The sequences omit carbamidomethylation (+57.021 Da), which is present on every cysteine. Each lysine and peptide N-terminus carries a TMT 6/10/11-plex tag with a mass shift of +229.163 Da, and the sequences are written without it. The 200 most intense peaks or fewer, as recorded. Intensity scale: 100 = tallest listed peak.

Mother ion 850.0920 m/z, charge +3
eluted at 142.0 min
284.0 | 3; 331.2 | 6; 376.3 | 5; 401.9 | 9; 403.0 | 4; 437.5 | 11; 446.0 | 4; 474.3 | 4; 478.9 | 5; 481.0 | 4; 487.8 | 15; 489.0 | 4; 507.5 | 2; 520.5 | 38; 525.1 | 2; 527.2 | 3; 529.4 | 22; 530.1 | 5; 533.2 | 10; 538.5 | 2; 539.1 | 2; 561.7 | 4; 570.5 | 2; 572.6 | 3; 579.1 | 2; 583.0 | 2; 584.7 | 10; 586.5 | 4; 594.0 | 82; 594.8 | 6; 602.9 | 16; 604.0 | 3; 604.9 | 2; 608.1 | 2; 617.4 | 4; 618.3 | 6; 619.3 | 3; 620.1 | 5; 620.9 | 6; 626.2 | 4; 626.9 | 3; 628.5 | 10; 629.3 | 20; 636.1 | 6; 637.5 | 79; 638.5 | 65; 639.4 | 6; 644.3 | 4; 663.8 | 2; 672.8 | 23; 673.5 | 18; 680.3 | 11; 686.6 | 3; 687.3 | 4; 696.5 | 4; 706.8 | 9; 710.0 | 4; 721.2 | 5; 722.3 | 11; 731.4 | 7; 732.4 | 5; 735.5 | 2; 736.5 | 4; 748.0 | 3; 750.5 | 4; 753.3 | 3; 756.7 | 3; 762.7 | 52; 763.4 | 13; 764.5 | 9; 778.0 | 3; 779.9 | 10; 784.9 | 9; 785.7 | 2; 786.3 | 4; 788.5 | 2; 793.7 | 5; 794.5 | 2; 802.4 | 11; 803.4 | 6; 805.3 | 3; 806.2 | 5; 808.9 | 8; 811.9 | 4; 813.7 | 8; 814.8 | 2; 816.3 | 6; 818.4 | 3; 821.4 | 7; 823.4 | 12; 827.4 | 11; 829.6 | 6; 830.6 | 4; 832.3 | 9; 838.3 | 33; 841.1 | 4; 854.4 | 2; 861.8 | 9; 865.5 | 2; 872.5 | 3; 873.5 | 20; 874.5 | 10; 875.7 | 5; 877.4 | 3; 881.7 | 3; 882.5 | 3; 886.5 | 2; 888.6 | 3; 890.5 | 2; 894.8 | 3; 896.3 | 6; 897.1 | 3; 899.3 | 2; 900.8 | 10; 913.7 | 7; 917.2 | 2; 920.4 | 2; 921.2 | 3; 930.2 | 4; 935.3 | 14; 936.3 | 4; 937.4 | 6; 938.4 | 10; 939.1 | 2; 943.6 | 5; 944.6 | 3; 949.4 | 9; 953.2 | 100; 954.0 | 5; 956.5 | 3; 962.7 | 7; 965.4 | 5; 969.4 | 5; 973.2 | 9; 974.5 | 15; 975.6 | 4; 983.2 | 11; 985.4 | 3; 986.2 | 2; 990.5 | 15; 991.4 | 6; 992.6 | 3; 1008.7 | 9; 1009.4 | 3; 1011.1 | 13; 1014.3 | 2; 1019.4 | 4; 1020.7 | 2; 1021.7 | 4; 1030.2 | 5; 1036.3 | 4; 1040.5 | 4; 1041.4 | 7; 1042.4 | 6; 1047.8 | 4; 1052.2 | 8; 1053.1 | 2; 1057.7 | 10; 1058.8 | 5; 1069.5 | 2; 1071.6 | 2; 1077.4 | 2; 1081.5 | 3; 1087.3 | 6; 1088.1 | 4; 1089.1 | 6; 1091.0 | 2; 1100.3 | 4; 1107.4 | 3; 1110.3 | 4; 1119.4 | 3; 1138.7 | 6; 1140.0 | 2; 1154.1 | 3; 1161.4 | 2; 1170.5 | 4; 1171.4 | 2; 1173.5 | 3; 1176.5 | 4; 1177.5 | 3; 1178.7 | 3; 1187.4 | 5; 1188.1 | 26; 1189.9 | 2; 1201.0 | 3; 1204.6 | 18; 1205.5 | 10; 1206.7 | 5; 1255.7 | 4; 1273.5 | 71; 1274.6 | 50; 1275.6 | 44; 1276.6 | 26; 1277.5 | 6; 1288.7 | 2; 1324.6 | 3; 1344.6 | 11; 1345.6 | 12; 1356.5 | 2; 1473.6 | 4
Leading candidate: MGSLLAATTEAPGEYFFSDGVR [very high, 99%]
Elemental formula: C111[13C]4H175N26[15N]O36S; Monoisotopic mass: 2547.2518 Da; Bond coverage: 16 of 21; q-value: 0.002; From protein: Inosine-5'-monophosphate dehydrogenase 1 (IMPDH1, P20839); Position in protein: 386-407; Taxon: Homo sapiens; Neutral mass: 2547.254 Da; Specificity: one end was not made by the enzyme; Order not shown by the fragments: M1-L4, G20-R22
Annotated peaks:
637.5,y(11)++
1273.5,y(11)
1274.6,y(11) isotope
838.3,y(15)++
672.8,y(12)++
873.5,b(7)
629.3,b(11)-H2O++
1204.6,b(10)
990.5,y(8)
974.5,b(8)
680.3,y(6)
802.4,b(6)
1344.6,y(12)
827.4,y(7)
874.5,b(7) isotope
1205.5,b(10) isotope
533.2,y(5)
779.9,b(14)++
1008.7,b(17)++
1052.2,b(18)++
731.4,b(5)
618.3,b(4)
991.4,y(8) isotope
803.4,b(6) isotope
331.2,y(3)
975.6,b(8) isotope
1473.6,y(13)
1176.5,y(10)
1119.4,y(9)
619.3,b(4) isotope
1177.5,y(10) isotope

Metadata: Species sampled: Homo sapiens. Sample details: fraction: 17. For digestion, trypsin was used. The instrument in this experiment was Orbitrap Fusion Lumos; ions were fragmented by CID. MS2 resolution: low (0.5 m/z tolerance).